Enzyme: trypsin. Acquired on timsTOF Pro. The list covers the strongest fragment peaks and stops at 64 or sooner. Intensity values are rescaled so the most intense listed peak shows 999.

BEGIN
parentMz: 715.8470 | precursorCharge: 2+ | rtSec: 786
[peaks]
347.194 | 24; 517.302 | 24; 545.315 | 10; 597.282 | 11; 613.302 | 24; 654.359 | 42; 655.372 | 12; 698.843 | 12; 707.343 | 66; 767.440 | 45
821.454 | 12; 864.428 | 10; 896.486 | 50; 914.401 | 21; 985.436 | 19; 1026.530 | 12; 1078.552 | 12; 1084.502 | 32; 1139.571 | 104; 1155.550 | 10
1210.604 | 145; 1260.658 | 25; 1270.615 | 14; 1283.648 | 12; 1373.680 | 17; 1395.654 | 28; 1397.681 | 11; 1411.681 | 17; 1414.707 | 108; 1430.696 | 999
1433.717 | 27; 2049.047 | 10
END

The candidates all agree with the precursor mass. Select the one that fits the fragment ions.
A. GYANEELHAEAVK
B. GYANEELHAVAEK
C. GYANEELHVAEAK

Option B: GYANEELHAVAEK.

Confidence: 99%
Peak identities: {"347.19": "y_3 +AEK", "517.30": "y_5 +AV", "654.36": "y_6 +H", "767.44": "y_7 +L", "896.49": "y_8 +E", "1139.57": "y_10 +NE", "1210.60": "y_11 +A", "1373.68": "y_12 +Y", "914.40": "b_8", "985.44": "b_9 +A", "1084.50": "b_10 +V", "1155.55": "b_11 +A", "597.28": "y_11-17(2+)", "707.34": "precursor-17(2+)", "1430.70": "precursor"}